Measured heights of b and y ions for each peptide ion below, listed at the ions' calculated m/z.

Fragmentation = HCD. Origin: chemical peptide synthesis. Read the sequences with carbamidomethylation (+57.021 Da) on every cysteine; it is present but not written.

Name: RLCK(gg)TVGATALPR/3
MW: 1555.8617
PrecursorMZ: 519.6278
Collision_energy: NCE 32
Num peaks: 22
175.119 3 y1
270.192 3 b2
272.172 8 y2
279.174 2 y5(2+)
336.684 2 b4(2+)
385.256 8 y3
387.208 5 b5(2+)
430.223 12 b3
436.742 2 b6(2+)
443.261 1 y9(2+)
456.293 18 y4
500.771 1 b8(2+)
557.341 29 y5
628.378 16 y6
672.361 9 b4
685.399 100 y7
773.409 10 b5
784.468 14 y8
872.477 4 b6
885.515 4 y9
929.499 2 b7
1000.536 1 b8

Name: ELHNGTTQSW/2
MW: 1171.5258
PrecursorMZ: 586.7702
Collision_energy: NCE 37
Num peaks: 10
205.097 100 y1
243.134 1 b2
292.129 72 y2
380.193 51 b3
494.236 19 b4
551.257 16 b5
652.305 20 b6
753.353 9 b7
881.411 9 b8
968.443 4 b9

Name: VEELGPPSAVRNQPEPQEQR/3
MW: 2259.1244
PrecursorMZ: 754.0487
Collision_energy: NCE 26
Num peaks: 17
229.118 24 b2
303.178 1 y2
358.161 29 b3
471.245 7 b4
528.266 6 b5
641.318 4 y10(2+)
657.331 4 y5
722.372 1 b7
726.371 4 y12(2+)
769.887 3 y13(2+)
818.414 14 y14(2+)
866.940 82 y15(2+)
883.427 6 y7
895.451 100 y16(2+)
951.993 27 y17(2+)
1016.514 20 y18(2+)
1081.035 2 y19(2+)

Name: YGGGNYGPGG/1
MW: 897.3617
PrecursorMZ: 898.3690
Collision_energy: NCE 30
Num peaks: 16
133.061 1 y2
221.092 5 b2
230.114 100 y3
278.114 16 b3
287.135 47 y4
335.135 16 b4
449.178 43 b5
450.198 27 y5
564.241 6 y6
612.241 33 b6
621.263 2 y7
669.263 23 b7
678.284 2 y8
735.306 4 y9
766.315 4 b8
823.337 3 b9

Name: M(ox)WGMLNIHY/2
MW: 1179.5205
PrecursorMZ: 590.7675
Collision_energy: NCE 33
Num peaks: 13
182.081 7 y1
319.140 100 y2
334.122 30 b2
391.143 24 b3
432.224 14 y3
546.267 33 y4
635.268 4 b5
659.351 23 y5
749.311 4 b6
790.392 17 y6
847.413 85 y7
862.395 7 b7
1033.492 15 y8

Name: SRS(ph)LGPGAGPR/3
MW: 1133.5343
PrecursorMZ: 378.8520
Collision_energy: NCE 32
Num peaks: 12
175.119 20 y1
244.140 5 b2
272.172 8 y2
277.656 26 y6(2+)
329.193 25 y3
400.230 24 y4
411.139 7 b3
457.252 100 y5
554.305 23 y6
581.244 26 b5
611.326 4 y7
735.319 3 b7

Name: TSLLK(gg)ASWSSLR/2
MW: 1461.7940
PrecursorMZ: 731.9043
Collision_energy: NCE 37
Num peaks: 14
175.119 15 y1
189.087 12 b2
288.203 3 y2
302.171 13 b3
375.235 4 y3
415.255 4 b4
462.267 11 y4
524.780 6 y8(2+)
648.346 14 y5
735.378 47 y6
806.416 100 y7
1048.553 61 y8
1161.637 31 y9
1274.722 5 y10

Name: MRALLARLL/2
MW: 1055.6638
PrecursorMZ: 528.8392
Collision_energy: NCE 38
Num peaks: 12
132.102 17 y1
245.186 17 y2
288.149 24 b2
359.186 5 b3
401.287 7 y3
406.750 63 b7(2+)
463.319 10 y8(2+)
585.354 27 b5
585.408 24 y5
656.391 27 b6
698.492 37 y6
769.529 100 y7

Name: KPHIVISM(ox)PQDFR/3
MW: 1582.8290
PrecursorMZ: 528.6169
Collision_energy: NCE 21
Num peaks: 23
226.155 10 b2
288.187 1 b5(2+)
322.187 14 y2
331.666 43 y5(2+)
344.729 8 b6(2+)
388.245 7 b7(2+)
405.184 7 y6(2+)
437.214 6 y3
448.700 7 y7(2+)
461.763 37 b8(2+)
476.298 3 b4
505.242 3 y8(2+)
565.273 3 y4
574.318 2 b10(2+)
575.366 9 b5
631.832 11 b11(2+)
662.326 100 y5
679.848 11 y11(2+)
688.450 13 b6
775.482 7 b7
809.361 1 y6
896.393 6 y7
922.518 15 b8

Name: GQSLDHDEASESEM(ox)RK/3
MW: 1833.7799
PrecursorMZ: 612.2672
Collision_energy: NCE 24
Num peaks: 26
186.087 32 b2
225.628 2 y3(2+)
273.119 9 b3
333.666 7 y5(2+)
398.187 2 y6(2+)
441.703 4 y7(2+)
450.249 2 y3
477.221 5 y8(2+)
501.230 1 b5
520.718 1 b10(2+)
541.743 4 y9(2+)
579.292 2 y4
599.256 4 y10(2+)
638.289 1 b6
666.324 7 y5
667.786 18 y11(2+)
725.299 27 y12(2+)
753.316 2 b7
781.841 22 y13(2+)
795.367 3 y6
825.357 100 y14(2+)
844.844 2 b15(2+)
882.359 2 b8
953.396 2 b9
1040.428 1 b10
1169.471 2 b11

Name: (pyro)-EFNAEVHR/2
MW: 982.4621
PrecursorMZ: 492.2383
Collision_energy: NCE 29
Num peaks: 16
175.119 40 y1
259.108 16 b2
270.648 1 y4(2+)
306.167 14 y5(2+)
312.178 69 y2
363.188 25 y6(2+)
373.151 100 b3
411.246 75 y3
436.722 3 y7(2+)
444.188 45 b4
540.289 71 y4
573.230 17 b5
611.326 39 y5
672.299 2 b6
725.369 13 y6
809.358 5 b7